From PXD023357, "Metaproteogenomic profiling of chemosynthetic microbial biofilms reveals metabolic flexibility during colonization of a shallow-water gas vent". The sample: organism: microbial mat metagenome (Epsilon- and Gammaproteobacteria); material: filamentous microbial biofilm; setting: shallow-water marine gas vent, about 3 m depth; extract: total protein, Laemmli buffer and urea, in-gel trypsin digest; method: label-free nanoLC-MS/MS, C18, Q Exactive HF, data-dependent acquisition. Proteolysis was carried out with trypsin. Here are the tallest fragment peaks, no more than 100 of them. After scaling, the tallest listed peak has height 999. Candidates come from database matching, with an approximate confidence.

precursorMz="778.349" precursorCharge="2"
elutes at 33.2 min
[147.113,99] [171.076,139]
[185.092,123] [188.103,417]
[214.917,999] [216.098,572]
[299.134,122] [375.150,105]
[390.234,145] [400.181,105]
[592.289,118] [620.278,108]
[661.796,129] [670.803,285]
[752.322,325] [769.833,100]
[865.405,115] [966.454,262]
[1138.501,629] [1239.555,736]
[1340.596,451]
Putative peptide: NTTTGDTLC[+57.0215]SDKDK
Match confidence: 99%
Formula: C60H102N18O28S
Calculated mass: 1554.6832 Da
Bonds covered: 9 of 13
Observed mass: 1554.683 Da
Peak identities: 1239.555 (y11) | 1138.501 (y10) | 216.098 (b2) | 1340.596 (y12) | 188.103 (a2) | 752.322 (y6) | 670.803 (y12++) | 966.454 (y8) | 390.234 (y3) | 661.796 (y12-H2O++) | 299.134 (b3-H2O) | 592.289 (y5) | 865.405 (y7) | 620.278 (y11++) | 400.181 (b4-H2O) | 375.150 (internal TTGD) | 769.833 (parent-NH3++) | 147.113 (y1)